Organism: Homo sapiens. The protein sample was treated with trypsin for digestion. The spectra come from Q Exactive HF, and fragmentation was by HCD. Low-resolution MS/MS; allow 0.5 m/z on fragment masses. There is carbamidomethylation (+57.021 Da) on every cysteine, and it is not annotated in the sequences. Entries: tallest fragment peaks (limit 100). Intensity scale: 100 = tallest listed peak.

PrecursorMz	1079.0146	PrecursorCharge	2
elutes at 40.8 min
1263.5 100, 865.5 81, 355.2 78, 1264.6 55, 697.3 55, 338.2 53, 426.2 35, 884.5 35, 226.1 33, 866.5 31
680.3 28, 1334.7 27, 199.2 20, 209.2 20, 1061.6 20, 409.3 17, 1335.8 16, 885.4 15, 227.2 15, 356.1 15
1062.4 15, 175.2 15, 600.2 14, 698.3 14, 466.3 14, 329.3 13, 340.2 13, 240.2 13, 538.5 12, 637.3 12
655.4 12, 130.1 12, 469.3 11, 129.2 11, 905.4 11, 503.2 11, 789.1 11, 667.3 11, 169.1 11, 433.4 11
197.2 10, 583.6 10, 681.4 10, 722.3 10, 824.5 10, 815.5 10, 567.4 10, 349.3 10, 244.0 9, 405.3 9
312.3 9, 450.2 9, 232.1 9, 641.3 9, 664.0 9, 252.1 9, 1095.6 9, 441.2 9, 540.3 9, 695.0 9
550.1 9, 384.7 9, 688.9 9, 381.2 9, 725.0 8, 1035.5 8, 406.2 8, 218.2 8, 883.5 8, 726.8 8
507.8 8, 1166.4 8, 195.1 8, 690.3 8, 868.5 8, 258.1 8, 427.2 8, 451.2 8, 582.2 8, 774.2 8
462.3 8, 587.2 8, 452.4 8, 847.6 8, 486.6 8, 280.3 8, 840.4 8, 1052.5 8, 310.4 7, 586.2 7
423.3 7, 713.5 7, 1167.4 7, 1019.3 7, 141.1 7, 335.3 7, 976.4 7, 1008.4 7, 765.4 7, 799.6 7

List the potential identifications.
EPELPQEAPATEPAPPPACR [almost certain, 99%]

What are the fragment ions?
175.2 → y(1)
335.3 → y(2)
503.2 → y(4)
600.2 → y(5)
697.3 → y(6)
865.5 → y(8)
1095.6 → y(10)
1166.4 → y(11)
1263.5 → y(12)
1334.7 → y(13)
469.3 → b(4)
582.2 → y(5)-H2O
680.3 → y(6)-NH3
847.6 → y(8)-H2O
976.4 → y(9)-H2O
209.2 → b(2)-H2O
338.2 → b(3)-H2O
199.2 → a(2)
441.2 → a(4)
681.4 → y(6)-NH3 isotope
698.3 → y(6) isotope
866.5 → y(8) isotope
1167.4 → y(11) isotope
1264.6 → y(12) isotope
1335.8 → y(13) isotope

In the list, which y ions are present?
y1, y2, y4, y5, y6, y8, y10, y11, y12 and y13.

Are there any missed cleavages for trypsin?
No, none.

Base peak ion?
Peak at m/z 1263.5, assigned y(12): the last 12 residues (PATEPAPPPACR), charge 1+.